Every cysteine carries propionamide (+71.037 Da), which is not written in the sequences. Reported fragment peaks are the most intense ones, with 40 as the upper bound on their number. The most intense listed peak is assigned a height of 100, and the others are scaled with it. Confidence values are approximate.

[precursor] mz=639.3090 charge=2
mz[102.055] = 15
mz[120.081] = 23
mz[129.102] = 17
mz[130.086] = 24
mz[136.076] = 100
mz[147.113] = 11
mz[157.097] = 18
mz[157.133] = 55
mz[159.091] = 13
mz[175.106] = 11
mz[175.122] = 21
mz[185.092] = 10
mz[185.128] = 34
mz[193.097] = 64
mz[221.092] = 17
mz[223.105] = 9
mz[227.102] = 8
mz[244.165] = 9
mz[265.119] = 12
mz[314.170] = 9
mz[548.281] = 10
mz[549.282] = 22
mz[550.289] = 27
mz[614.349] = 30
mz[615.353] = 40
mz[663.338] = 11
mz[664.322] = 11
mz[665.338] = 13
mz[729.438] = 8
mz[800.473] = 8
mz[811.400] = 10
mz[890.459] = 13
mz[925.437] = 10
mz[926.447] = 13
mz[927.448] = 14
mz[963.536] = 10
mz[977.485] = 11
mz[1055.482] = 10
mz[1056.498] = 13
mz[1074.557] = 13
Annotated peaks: {"F immonium": 120.08, "Y immonium": 136.08, "y1": 175.12, "a2": 223.11}
Best match: YSNSYDIFIR
Confidence: 0.60
Competing matches: none close
Neutral mass: 1276.603 Da

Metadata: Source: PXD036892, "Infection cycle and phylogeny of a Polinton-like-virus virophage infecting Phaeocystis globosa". The protein sample was treated with trypsin for digestion. Spectra were acquired by HCD fragmentation.